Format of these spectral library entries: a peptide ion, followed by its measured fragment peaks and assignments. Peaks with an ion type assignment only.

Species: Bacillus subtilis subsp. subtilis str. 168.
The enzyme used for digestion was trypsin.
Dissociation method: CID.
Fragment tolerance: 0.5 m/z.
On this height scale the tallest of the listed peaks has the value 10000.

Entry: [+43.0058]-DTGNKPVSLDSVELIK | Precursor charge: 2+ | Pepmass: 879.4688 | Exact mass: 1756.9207
#m/e,relative abundance,Ion
664.5,669,y12^2
688.5,1523,y6
689.6,673,y6 M+1
727.5,398,a7
800.7,10000,y15^2
803.6,429,y7
916.6,386,y8
1003.7,1256,y9
1070.5,513,b10
1071.7,275,b10 M+1
1199.7,8285,y11
1200.7,5386,y11 M+1
1385.7,502,b13
1386.7,347,b13 M+1
Match confidence: 85%

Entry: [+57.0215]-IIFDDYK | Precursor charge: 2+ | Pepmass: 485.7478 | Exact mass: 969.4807
#m/e,relative abundance,Ion
143.1,532,a1
256.2,3213,a2
284.1,1250,b2
310.2,1818,y2
431.3,300,b3
540.3,508,y4
661.4,1396,b5
662.5,108,b5 M+1
687.3,10000,y5
688.4,312,y5 M+1
800.4,1097,y6
Match confidence: 85%